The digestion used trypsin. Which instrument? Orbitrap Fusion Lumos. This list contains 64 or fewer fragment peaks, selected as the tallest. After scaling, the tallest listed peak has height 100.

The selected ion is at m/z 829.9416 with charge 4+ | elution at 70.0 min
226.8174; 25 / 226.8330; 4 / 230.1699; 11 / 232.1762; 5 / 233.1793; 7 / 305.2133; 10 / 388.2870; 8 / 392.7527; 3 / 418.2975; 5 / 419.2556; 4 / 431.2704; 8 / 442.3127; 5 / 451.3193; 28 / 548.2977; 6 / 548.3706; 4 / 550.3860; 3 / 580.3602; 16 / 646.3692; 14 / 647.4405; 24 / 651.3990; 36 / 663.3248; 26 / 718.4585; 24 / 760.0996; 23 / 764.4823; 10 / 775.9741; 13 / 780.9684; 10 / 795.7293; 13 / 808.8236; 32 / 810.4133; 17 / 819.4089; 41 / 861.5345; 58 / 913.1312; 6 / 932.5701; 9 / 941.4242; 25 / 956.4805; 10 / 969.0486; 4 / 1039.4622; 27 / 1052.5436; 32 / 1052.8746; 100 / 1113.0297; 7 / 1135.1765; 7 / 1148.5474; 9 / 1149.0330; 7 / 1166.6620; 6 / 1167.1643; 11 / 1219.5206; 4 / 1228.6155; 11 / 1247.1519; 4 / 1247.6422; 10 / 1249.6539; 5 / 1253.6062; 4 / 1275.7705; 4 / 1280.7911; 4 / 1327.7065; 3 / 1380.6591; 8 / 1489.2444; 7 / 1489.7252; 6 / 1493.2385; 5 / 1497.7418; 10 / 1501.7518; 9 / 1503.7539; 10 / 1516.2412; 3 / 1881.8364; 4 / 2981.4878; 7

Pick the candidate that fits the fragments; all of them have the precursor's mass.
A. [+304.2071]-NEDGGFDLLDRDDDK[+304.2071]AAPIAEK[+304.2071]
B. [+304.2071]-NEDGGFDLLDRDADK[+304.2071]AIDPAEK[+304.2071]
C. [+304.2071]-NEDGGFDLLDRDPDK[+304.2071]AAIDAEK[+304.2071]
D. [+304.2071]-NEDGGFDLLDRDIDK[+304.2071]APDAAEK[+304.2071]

Candidate A: [+304.2071]-NEDGGFDLLDRDDDK[+304.2071]AAPIAEK[+304.2071].

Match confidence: almost certain
Fragment annotation: 451.3193 y1 | 580.3602 y2 | 651.3990 y3 | 764.4823 y4 | 861.5345 y5 | 431.2704 y5^2+ | 932.5701 y6 | 718.4585 y8^2+ | 775.9741 y9^2+ | 969.0486 y12^2+ | 646.3692 y12^3+ | 760.0996 y15^3+ | 1327.7065 y19^2+ | 419.2556 b1 | 548.2977 b2 | 663.3248 b3 | 1039.4622 b7 | 1380.6591 b10 | 1881.8364 b14 | 941.4242 b14^2+ | 795.7293 b16^3+ | 1228.6155 b17^2+ | 819.4089 b17^3+ | 913.1312 b20^3+ | 305.2133 intact tag